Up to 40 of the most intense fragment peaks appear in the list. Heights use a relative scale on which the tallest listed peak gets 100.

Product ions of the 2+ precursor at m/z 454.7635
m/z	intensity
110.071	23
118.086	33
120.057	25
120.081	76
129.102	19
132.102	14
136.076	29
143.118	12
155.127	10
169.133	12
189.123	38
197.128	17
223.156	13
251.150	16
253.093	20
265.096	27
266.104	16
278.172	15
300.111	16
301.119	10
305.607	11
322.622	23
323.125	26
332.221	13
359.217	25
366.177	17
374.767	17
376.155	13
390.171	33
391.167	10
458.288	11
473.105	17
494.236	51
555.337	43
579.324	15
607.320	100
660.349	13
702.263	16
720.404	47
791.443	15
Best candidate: DHIGALLAV - 0.99
Modifications: none | Molecular formula: C41H69N11O12 | Monoisotopic mass: 907.5127 Da | Error: -0.3 ppm | Explained intensity: 38% | Backbone bonds with an ion: 6 of 8 | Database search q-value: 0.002 | Source protein: Exocyst complex component 3 (EXOC3, O60645) | Species: Homo sapiens | Observed mass: 907.512 Da
Assigned peaks:
110.071	23	imm. H
118.086	33	y1
120.057	25	none
120.081	76	none
129.102	19	none
132.102	14	none
136.076	29	none
143.118	12	none
155.127	10	none
169.133	12	none
189.123	38	y2
197.128	17	none
223.156	13	none
251.150	16	none
253.093	20	b2
265.096	27	none
266.104	16	none
278.172	15	none
300.111	16	none
301.119	10	none
305.607	11	none
322.622	23	none
323.125	26	none
332.221	13	none
359.217	25	none
366.177	17	b3
374.767	17	none
376.155	13	none
390.171	33	none
391.167	10	none
458.288	11	none
473.105	17	none
494.236	51	b5
555.337	43	none
579.324	15	a6
607.320	100	b6
660.349	13	none
702.263	16	none
720.404	47	b7
791.443	15	b8

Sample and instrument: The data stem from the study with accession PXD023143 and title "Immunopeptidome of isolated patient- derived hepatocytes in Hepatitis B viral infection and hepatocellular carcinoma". Taxon: Homo sapiens. Experimental condition: extract: HLA-I bound peptides (immunoprecipitation). Digestion protocol: none (no protease). Data were collected with HCD fragmentation on Orbitrap Fusion Lumos.